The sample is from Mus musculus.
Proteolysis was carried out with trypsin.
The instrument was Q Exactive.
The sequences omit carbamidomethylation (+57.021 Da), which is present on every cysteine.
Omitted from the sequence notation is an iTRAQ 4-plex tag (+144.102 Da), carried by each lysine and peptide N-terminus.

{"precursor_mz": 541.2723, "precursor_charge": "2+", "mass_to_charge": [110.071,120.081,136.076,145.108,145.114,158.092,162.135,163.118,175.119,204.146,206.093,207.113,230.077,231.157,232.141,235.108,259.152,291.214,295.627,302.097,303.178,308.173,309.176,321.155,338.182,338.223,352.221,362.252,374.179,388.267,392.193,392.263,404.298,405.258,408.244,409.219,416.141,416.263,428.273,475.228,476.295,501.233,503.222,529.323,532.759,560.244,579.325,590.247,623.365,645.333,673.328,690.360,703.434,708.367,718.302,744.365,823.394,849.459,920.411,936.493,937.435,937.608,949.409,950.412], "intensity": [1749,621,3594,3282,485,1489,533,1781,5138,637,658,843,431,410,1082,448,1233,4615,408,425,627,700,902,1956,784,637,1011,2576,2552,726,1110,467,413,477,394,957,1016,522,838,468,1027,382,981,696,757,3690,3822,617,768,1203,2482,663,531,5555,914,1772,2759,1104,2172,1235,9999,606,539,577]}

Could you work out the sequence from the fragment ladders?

From precursor m/z 541.2723 and charge 2+, the neutral mass comes to 1080.530 Da.

Take water plus a proton (19.018) as the start and read the y series from the C-terminus:
y1 175.119: +156.101 = R
y2 338.182: +163.063 = Y
y3 409.219: +71.037 = A
y5 579.325: +170.106 = maybe A + V, or G + L/I; order not shown
y6 708.367: +129.042 = E
y7 823.394: +115.027 = D
What remains between the final y ion and the whole peptide (MH+)? 258.14 = N with the terminal +144.10

Reading from the N-terminal end, the b series starts at a proton (1.007):
b1 259.152: +258.145 = N with the terminal +144.10
b2 374.179: +115.027 = D
b3 503.222: +129.043 = E
b4 560.244: +57.022 = G
b5 673.328: +113.084 = L/I
b6 744.365: +71.037 = A
Subtracting water and the last b ion from MH+: 319.16 = maybe R + Y; order not shown

The matched peptide reads NDEGIAYR and has a calculated mass of 1080.532 Da. The steps do not tell L from I, so the letters chosen there are not shown by the ladders.

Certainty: confident
Fragment assignments: imm. Y 136.08; whole tag 145.11; y1-NH3 158.09; y1 175.12; internal AY-CO 207.11; a1 231.16; internal AY 235.11; b1 259.15; internal DEG 302.10; y2-NH3 321.16; y2 338.18; b2 374.18; y3-NH3 392.19; y3 409.22; a3 475.23; b3 503.22; prec-NH3++ 532.76; b4 560.24; y5 579.33; a5 645.33; b5 673.33; y6-H2O 690.36; y6 708.37; b6 744.37; y7 823.39